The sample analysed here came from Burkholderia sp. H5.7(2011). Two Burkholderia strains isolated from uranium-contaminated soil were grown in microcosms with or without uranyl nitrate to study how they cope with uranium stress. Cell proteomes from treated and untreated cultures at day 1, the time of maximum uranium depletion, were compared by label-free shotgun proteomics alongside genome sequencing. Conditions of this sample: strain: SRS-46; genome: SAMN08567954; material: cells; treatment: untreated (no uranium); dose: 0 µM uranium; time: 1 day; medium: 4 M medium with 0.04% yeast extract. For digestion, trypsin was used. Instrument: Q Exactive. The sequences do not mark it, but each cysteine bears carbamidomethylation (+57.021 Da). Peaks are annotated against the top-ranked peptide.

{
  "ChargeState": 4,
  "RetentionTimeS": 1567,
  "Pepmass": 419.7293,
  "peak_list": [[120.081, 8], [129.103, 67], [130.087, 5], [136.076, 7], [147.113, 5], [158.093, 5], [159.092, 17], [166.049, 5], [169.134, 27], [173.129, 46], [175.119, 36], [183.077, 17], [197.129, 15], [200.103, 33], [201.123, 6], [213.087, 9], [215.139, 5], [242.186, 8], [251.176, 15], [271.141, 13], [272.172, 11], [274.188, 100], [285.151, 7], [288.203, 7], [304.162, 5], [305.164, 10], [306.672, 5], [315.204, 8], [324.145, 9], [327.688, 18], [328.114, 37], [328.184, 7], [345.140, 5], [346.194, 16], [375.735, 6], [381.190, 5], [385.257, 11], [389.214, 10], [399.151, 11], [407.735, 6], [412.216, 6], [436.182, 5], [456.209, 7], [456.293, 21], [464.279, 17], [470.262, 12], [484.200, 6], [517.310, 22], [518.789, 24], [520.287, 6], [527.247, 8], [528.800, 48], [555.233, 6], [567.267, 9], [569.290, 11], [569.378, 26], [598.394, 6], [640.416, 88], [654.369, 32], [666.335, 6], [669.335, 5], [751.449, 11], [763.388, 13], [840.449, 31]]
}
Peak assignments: 175.119 = y1+, 274.188 = y2+, 389.214 = y3+, 517.310 = y4+, 654.369 = y5+, 327.688 = y5++, 840.449 = y6+, 470.262 = y7++, 518.789 = y8++, 346.194 = y8+++, 669.335 = y11++, 242.186 = b2+, 569.290 = b5+, 285.151 = b5++, 158.093 = y1-NH3+, 412.216 = y6-NH3++, 328.114 = int(PDD), 381.190 = int(HKD), 399.151 = int(PDDA), 456.209 = int(KPDD), 567.267 = int(WHKD), 763.388 = int(PVWHKD), 159.092 = immonium W
Call: IKPDDAPVWHKDVR (99%)
Formula: C76H118N22O21
Calculated mass: 1674.8842 Da
Error: +2.3 ppm
Explained intensity: 41%
Bond coverage: 11 of 13
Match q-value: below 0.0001
Measured neutral mass: 1674.888 Da